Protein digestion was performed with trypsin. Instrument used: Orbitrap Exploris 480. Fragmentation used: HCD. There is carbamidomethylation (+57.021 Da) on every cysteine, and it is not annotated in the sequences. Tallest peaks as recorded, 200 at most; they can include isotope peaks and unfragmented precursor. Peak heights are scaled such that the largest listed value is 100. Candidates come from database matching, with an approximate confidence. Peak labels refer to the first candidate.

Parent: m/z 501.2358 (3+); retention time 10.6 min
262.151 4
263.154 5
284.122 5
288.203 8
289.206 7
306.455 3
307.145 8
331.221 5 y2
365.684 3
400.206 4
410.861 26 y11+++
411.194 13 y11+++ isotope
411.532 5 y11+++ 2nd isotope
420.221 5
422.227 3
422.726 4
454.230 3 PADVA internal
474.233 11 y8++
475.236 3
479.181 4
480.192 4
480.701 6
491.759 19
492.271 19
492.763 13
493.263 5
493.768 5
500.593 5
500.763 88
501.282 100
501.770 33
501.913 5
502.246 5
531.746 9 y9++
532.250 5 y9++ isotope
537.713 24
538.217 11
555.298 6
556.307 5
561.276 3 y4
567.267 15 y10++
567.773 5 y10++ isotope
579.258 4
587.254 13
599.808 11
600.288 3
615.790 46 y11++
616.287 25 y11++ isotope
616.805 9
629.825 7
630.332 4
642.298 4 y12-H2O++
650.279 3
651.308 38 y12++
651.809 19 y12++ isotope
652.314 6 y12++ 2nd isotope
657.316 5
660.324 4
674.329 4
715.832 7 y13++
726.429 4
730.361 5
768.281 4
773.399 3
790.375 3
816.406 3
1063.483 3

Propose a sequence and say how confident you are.
AEAPADVASEDDRR
Confidence: secure